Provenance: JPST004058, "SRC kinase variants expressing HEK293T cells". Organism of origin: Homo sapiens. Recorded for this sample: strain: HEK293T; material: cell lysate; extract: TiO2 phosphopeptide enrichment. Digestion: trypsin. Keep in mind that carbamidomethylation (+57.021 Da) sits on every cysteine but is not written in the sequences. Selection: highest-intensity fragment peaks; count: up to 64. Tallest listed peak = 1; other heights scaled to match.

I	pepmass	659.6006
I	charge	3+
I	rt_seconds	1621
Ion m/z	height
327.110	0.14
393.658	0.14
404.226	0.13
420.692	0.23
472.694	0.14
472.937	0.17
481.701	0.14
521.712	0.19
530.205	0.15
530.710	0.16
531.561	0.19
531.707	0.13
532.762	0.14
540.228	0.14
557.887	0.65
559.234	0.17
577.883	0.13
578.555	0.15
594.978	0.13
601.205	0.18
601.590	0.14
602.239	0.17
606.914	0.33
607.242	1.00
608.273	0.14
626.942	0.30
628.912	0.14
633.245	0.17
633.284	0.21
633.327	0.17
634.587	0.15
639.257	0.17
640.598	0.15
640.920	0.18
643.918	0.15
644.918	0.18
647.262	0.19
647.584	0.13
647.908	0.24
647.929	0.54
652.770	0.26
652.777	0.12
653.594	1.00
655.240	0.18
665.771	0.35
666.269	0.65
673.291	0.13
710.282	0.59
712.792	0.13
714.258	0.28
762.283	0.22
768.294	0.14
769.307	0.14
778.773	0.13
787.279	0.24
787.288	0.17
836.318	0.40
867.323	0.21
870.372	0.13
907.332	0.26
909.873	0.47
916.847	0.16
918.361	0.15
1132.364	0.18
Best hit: GTFHDDRDDGVDY[Phospho]WAK (99%)
Elemental formula: C83H114N23O32P
Calculated mass: 1975.7738 Da
Precursor mass error: +3.1 ppm
Share of listed intensity explained: 40%
Bonds covered: 9 of 15
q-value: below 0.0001
Source protein: Isoform 3 of Bcl-2-associated transcription factor 1 (BCLAF1, Q9NYF8-3)
Protein's organism: Homo sapiens
Measured neutral mass: 1975.780 Da
What each peak is:
404.226 y3
472.694 b8^2
530.205 b9^2
530.710 b9^2 M+1
540.228 b5-H2O
557.887 y13^3
626.942 parent-H3PO4^3
647.262 y4
652.770 y10^2
653.594 parent-H2O^3
655.240 b6-H2O
665.771 b12^2
710.282 y11^2
762.283 y5
778.773 b13-NH3^2
787.279 b13^2
836.318 y13^2
907.332 b15-NH3^2
909.873 y14^2
918.361 y7